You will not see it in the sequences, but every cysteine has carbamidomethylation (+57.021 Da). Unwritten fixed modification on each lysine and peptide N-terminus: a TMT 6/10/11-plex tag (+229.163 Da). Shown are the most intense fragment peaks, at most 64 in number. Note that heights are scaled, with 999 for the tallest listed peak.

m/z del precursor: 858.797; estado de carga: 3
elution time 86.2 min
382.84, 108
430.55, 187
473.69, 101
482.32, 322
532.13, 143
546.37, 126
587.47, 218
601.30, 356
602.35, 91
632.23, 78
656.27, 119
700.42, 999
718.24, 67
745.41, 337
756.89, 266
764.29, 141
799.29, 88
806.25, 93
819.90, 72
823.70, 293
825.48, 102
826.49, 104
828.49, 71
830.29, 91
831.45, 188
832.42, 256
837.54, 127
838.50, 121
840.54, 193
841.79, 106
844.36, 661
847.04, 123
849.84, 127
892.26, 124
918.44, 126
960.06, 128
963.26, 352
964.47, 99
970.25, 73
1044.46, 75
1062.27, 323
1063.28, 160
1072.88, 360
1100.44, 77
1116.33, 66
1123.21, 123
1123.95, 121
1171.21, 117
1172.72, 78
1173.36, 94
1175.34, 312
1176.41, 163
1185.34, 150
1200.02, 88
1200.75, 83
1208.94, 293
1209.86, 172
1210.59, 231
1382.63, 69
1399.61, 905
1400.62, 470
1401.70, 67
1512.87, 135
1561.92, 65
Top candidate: VGTNYQAVIPECKPESPAR
Confidence in the match: 0.99
PTMs: only the fixed ones | Molecular formula: C107[13C]8H186N28[15N]2O34S | Share of listed intensity explained: 51% | Bond coverage: 12 of 18
Peak annotations: 482.32 is b7++, 601.30 is b4, 602.35 is b4 isotope, 656.27 is y6, 700.42 is y10++, 756.89 is y11++, 764.29 is b5, 806.25 is y12++, 841.79 is y13++, 892.26 is b6, 960.06 is b13++, 963.26 is b7, 1062.27 is b8, 1063.28 is b8 isotope, 1072.88 is b15++, 1116.33 is b16++, 1123.95 is y18++, 1173.36 is y8, 1175.34 is b9, 1176.41 is b9 isotope, 1200.75 is b18++, 1382.63 is y10-NH3, 1399.61 is y10, 1400.62 is y10 isotope

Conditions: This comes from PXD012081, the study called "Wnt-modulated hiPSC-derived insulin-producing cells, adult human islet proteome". The sample material stems from Homo sapiens. The protease here was trypsin. How were the spectra acquired? On Orbitrap Fusion, using CID. Fragment m/z values are accurate only to about 0.5.